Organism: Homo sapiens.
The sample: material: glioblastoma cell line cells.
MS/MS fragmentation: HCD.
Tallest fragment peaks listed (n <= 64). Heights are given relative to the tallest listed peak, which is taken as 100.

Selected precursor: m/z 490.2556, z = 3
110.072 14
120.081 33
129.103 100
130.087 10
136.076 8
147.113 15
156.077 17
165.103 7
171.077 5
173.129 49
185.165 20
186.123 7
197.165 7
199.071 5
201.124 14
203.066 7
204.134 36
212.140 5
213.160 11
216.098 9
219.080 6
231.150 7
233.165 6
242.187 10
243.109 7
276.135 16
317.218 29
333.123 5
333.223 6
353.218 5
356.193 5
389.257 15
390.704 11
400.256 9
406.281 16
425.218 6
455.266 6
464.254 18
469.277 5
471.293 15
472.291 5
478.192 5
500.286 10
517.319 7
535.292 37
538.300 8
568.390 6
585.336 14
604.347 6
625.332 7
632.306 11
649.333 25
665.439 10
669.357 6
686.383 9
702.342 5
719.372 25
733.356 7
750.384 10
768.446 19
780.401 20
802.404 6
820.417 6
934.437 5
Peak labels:
- 120.08: F immonium
- 129.10: y1-H2O
- 130.09: y1-NH3
- 147.11: y1
- 186.12: b3-H2O++
- 204.13: y2
- 242.19: b2
- 317.22: y3
- 333.12: int NAM[Oxidation]
- 389.26: b3
- 400.26: y4-CH4SO
- 464.25: y4
- 471.29: y5-CH4SO
- 478.19: int FQSD
- 500.29: b4-NH3
- 517.32: b4
- 535.29: y5
- 585.34: y6-CH4SO
- 604.35: b5
- 632.31: y6-NH3
- 649.33: y6
- 686.38: y7-CH4SO
- 702.34: b6-NH3
- 719.37: b6
- 733.36: y7-NH3
- 750.38: y7
- 802.40: b7-H2O
- 820.42: b7
- 934.44: y9-H2O
Sequence: KLFQSDTNAM[Oxidation]LGK
P(correct): 0.99
Monoisotopic mass: 1467.7392 Da
Share of listed intensity explained: 58%
Cleavages seen: 11 of 12
Protein: YEATS domain-containing protein 4 (YEATS4, O95619)
Residues: 119-131
Protein's organism: Homo sapiens
Precursor neutral mass: 1467.745 Da